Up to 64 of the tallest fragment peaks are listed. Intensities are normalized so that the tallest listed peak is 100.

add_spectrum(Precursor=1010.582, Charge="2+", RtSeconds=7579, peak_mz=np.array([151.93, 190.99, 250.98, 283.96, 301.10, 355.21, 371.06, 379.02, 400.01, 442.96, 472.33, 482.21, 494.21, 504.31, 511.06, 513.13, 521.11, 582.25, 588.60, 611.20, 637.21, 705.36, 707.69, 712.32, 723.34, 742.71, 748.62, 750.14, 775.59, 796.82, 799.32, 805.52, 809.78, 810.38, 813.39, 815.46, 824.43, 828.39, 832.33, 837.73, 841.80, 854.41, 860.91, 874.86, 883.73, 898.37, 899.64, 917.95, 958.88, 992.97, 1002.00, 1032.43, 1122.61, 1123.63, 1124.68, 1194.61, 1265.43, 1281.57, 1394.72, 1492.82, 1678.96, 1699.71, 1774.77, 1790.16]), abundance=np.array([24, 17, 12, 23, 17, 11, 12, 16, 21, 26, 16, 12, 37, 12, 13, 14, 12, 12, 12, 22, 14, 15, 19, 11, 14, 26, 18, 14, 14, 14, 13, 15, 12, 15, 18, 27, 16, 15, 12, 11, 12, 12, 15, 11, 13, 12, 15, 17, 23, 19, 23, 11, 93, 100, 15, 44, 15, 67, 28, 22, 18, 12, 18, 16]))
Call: QVNGEVLSAPLVGNGLVVVR
ID confidence: high, 90%
Mods: none | Formula: C89H154N26O27 | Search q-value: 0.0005 | Species: Cupriavidus necator | Precursor neutral mass: 2019.149 Da
Ions assigned: 355.21 y(3)-H2O | 371.06 a(4) | 472.33 y(4) | 511.06 b(5)-NH3 | 712.32 a(7) | 723.34 b(7)-NH3 | 799.32 a(8) | 810.38 b(8)-NH3 | 813.39 y(8) | 898.37 b(9) | 1122.61 y(11) | 1492.82 y(15) | 1678.96 y(17)

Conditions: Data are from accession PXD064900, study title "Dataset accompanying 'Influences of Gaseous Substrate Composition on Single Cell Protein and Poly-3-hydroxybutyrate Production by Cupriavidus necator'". Taxonomy: Cupriavidus necator H16. Proteins were subjected to digestion with trypsin. These spectra were measured on Orbitrap Fusion Lumos. MS2 resolution: low (0.5 m/z tolerance).